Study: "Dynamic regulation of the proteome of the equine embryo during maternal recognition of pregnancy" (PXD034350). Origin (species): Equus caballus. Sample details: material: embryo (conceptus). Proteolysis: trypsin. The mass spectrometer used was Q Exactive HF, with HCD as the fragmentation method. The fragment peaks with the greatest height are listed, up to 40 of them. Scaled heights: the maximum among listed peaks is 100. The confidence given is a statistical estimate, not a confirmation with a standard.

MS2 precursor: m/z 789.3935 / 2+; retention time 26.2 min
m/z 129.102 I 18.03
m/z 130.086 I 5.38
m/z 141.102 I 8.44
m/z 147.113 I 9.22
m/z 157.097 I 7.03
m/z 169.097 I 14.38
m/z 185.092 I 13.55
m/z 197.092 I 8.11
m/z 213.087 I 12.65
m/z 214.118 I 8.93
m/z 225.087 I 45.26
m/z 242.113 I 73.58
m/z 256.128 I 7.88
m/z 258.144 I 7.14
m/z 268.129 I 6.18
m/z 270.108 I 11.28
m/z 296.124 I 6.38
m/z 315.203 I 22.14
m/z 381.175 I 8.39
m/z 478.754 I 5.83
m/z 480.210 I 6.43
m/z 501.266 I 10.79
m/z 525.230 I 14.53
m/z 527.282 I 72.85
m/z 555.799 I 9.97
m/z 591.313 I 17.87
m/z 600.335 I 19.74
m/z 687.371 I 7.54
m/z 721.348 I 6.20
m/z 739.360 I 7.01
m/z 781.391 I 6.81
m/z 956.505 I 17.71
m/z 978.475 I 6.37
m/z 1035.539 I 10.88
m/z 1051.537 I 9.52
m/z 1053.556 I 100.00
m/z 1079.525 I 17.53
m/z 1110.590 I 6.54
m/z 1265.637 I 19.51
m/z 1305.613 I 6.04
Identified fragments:
* 1053.556 = y11+
* 242.113 = b2+
* 527.282 = y11++
* 315.203 = y3+
* 600.335 = y6+
* 1265.637 = y13+
* 129.102 = y1-H2O+
* 956.505 = y10+
* 525.230 = b5+
* 169.097 = internal PA
* 185.092 = internal SP
* 213.087 = internal PD
* 1035.539 = y11-H2O+
* 147.113 = y1+
* 214.118 = a2+
* 141.102 = internal PA-CO
* 381.175 = internal PAPD
* 687.371 = y7+
* 157.097 = internal SP-CO
* 478.754 = y10++
* 130.086 = y1-NH3+
Call: [Carbamidomethyl]-SPAPDPPATSPSTPAK [0.50] or SPAPD[Carbamidomethyl]PPATSPSTPAK [0.10] or other [0.40]
Same sequence; the site is what is uncertain.
Precursor neutral mass: 1576.772 Da